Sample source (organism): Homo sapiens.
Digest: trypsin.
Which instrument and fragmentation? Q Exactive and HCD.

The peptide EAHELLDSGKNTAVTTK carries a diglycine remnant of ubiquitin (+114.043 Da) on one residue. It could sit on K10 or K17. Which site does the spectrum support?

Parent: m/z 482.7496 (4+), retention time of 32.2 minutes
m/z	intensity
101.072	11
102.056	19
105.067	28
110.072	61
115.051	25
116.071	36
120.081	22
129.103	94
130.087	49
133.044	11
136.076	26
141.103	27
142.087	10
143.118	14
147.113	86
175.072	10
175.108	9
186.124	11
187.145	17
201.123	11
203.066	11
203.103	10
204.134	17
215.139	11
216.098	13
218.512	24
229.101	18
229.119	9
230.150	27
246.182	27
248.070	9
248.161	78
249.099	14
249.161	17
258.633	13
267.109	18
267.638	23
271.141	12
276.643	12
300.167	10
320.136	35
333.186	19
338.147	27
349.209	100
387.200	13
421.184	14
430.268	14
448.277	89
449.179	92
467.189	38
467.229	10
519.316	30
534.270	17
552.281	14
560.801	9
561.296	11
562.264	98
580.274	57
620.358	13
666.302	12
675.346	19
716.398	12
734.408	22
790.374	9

The ion evidence from y1 at 147.113, y3 at 349.209 and y4 at 448.277 matches a modified K10 and not a modification on K17. Result: site K10, EAHELLDSGK[GG]NTAVTTK.

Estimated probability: 98%
Fragment matches:
mz,ion
147.113,y1
248.161,y2
349.209,y3
175.108,y3^2+
448.277,y4
519.316,y5
620.358,y6
734.408,y7
560.801,y10^2+
338.147,b3
467.189,b4
580.274,b5
129.103,y1-H2O
130.087,y1-NH3
230.150,y2-H2O
116.071,y2-NH3^2+
430.268,y4-H2O
716.398,y7-H2O
320.136,b3-H2O
449.179,b4-H2O
562.264,b5-H2O
675.346,b6-H2O
102.056,a1
552.281,a5
175.072,int. DS-CO
201.123,int. VT
203.066,int. DS
203.103,int. TT
216.098,int. NT
229.119,int. LD
249.099,int. HE-H2O
267.109,int. HE
300.167,int. GK[GG]
387.200,int. SGK[GG]
110.072,immonium H